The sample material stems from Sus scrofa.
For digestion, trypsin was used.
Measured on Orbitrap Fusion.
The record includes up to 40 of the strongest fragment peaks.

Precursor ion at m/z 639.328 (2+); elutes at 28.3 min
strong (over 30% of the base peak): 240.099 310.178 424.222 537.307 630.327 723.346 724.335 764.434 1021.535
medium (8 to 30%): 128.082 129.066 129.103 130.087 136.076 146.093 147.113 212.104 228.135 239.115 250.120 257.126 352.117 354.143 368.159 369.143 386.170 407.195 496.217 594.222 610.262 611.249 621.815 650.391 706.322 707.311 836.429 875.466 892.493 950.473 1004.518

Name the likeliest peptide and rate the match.
QQEQNIINYK (secure, 99%)

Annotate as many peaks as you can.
{"129.103": "y1-H2O", "130.087": "y1-NH3", "136.076": "imm(Y)", "147.113": "y1", "228.135": "int(NI)", "239.115": "b2-H2O", "240.099": "b2-NH3", "257.126": "b2", "310.178": "y2", "368.159": "b3-H2O", "369.143": "b3-NH3", "386.170": "b3", "407.195": "y3-NH3", "424.222": "y3", "496.217": "b4-H2O", "537.307": "y4", "610.262": "b5-H2O", "611.249": "b5-NH3", "630.327": "precursor-H2O^2", "650.391": "y5", "723.346": "b6-H2O", "724.335": "b6-NH3", "764.434": "y6", "836.429": "b7-H2O", "875.466": "y7-NH3", "892.493": "y7", "950.473": "b8-H2O", "1004.518": "y8-NH3", "1021.535": "y8"}

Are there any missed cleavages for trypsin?
Missed sites: 0.

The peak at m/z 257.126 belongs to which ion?
m/z 257.126 = b2; the first 2 residues (QQ), charge 1+.

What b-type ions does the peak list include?
b2 and b3.

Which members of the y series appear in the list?
y1, y2, y3, y4, y5, y6, y7 and y8.